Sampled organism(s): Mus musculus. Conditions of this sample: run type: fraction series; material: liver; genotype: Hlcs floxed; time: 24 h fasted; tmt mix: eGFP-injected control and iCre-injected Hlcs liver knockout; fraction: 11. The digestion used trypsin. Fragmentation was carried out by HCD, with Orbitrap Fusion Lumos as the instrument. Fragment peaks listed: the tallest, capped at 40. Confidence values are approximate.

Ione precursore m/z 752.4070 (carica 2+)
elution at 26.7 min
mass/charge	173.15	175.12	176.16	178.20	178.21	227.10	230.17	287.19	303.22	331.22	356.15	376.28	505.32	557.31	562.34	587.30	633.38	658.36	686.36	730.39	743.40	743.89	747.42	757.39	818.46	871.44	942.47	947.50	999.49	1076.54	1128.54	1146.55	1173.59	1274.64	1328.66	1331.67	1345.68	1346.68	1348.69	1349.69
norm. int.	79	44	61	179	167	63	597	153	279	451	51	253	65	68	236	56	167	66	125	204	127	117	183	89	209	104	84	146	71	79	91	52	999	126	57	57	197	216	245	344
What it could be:
1. (+229.16)-TPEEANAGEK(+229.16), probability 99%
Modifications: a TMT 6/10/11-plex tag on the N-terminus and a TMT 6/10/11-plex tag on K10; Formula: C58[13C]8H108N14[15N]2O23; Theoretical neutral mass: 1502.7982 Da; Explained intensity: 72%; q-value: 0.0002; Protein match: CapZ-interacting protein (Rcsd1, Q3UZA1); Location: 256-265; Protein's organism: Mus musculus; Order not fixed by the main ion series: none
Annotated peaks: 227.10 = int(PE), 230.17 = intact tag, 303.22 = a(1), 331.22 = b(1), 356.15 = int(PEE), 376.28 = y(1), 505.32 = y(2), 557.31 = b(3), 562.34 = y(3), 587.30 = y(9)^2, 633.38 = y(4), 658.36 = a(4), 686.36 = b(4), 730.39 = y(5)-NH3, 743.40 = p-H2O^2, 743.89 = p-NH3^2, 747.42 = y(5), 757.39 = b(5), 818.46 = y(6), 871.44 = b(6), 942.47 = b(7), 947.50 = y(7), 999.49 = b(8), 1076.54 = y(8), 1128.54 = b(9), 1173.59 = y(9)